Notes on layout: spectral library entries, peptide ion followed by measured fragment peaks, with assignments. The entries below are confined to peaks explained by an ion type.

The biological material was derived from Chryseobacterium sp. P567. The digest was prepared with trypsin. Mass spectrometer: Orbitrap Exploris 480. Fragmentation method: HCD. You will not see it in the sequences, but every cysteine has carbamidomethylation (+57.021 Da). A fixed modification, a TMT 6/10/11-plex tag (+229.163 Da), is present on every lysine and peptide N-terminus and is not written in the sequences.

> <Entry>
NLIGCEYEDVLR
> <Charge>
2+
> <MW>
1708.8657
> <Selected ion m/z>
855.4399
   ProductMz    Rel. Int.   Annotation
     136.076         3147   Y immonium
     158.092         1364    y(1)-NH3+
     175.119         9999        y(1)+
     230.170         9087      tag ion
     271.177         1742    y(2)-NH3+
     288.203         1082        y(2)+
     316.218         1921        a(1)+
     344.213         9172        b(1)+
     347.101          768 internal-GCE
     387.271         9293        y(3)+
     408.140         1018 internal-YED
     429.302         3667        a(2)+
     457.297         8395        b(2)+
     502.298         2373        y(4)+
     542.386         1041        a(3)+
     570.381         5944        b(3)+
     627.403         1783        b(4)+
     759.436          929        a(5)+
     787.433         1430        b(5)+
     794.403         1733        y(6)+
     888.479          754        a(6)+
     916.475         3257        b(6)+
    1079.540          908        b(7)+
    1080.543          951 b(7)+ isotope
    1140.498         4330        y(9)+
    1208.580          849        b(8)+
    1209.587         1083 b(8)+ isotope
    1253.581         2361       y(10)+
    1323.608         3266        b(9)+
    1366.655         1108       y(11)+
    1422.676          678       b(10)+
Est. probability: 99%